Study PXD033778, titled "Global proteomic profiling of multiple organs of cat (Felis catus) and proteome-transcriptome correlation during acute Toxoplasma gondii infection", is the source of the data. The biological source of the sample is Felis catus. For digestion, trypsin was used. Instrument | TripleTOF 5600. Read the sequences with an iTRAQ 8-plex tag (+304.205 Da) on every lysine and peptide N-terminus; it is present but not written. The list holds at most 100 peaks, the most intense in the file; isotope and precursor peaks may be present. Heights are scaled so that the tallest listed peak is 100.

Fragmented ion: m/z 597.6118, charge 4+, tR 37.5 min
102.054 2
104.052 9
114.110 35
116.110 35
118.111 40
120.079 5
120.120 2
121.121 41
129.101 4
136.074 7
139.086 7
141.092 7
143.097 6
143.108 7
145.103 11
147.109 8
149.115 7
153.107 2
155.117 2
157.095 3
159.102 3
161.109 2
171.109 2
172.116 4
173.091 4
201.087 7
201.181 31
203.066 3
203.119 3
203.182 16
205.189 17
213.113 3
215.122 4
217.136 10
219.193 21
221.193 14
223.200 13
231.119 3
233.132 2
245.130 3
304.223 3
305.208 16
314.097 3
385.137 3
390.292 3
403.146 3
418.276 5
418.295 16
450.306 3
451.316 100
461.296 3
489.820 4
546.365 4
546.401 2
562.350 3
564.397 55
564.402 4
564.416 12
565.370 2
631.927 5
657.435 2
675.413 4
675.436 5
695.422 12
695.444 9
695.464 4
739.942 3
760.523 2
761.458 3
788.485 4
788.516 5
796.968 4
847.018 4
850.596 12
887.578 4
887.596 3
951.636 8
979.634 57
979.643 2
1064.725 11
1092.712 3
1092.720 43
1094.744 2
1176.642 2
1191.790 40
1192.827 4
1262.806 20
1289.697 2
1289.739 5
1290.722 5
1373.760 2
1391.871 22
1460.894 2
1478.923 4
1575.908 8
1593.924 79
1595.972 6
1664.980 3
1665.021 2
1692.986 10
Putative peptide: LKEIVAESDVMLK
Confidence in the match: 99%
Formula: C86[13C]21H187N24[15N]3O30S
Calculated mass: 2386.4273 Da
Error: -3.9 ppm
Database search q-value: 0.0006
Precursor neutral mass: 2386.418 Da
Ion assignments: 451.316: y1 | 564.402: y2 | 695.444: y3 | 418.295: b1 | 850.596: b2 | 979.643: b3 | 1092.720: b4 | 1191.790: b5 | 1262.806: b6 | 631.927: b6(2+) | 1391.871: b7 | 1478.923: b8 | 739.942: b8(2+) | 1593.924: b9 | 1692.986: b10 | 847.018: b10(2+) | 1460.894: b8-H2O | 1575.908: b9-H2O | 951.636: a3 | 1064.725: a4 | 173.091: int. AE-CO | 201.087: int. AE | 203.066: int. SD | 217.136: int. ML-CO | 245.130: int. ML | 403.146: int. AESD | 562.350: int. KE | 675.436: int. KEI | 102.054: imm. E | 104.052: imm. M | 114.110: reporter ion | 116.110: reporter ion | 118.111: reporter ion | 120.120: reporter ion | 121.121: reporter ion